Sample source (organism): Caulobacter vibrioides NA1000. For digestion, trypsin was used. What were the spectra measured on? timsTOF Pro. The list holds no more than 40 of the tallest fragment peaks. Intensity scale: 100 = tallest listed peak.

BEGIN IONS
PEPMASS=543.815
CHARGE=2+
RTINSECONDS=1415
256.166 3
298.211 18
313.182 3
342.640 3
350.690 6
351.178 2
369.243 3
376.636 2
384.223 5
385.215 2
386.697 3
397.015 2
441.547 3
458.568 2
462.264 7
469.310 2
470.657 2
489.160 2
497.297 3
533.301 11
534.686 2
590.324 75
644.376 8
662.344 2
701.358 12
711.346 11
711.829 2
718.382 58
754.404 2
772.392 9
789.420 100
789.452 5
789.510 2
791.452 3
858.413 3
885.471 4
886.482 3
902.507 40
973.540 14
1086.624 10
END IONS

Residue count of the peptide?
It has 11 residues.

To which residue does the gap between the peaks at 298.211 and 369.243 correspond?
They sit 71.032 apart, and that matches alanine (A) (residue mass 71.037).

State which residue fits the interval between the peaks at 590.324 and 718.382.
The gap amounts to 128.058; the matching residue is glutamine (Q) at residue mass 128.059.

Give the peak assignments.
y4 462.264, y5 533.301, y6 590.324, y7 718.382, y8 789.420, y9 902.507, y10 973.540, b3 298.211, b4 369.243, y7-NH3 701.358, y7-H2O++ 350.690, y7-NH3++ 351.178, y8-NH3 772.392, y8-NH3++ 386.697, y9-NH3 885.471, parent 1086.624, internal AIA 256.166, internal AIAQ 384.223, y9-NH3 13C 886.482

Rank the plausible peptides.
{"IAIAQGATSVR": 0.99}

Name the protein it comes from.
Pyridoxal phosphate homeostasis protein (CCNA_03861, A0A0H3CCP0), residues 195 to 205.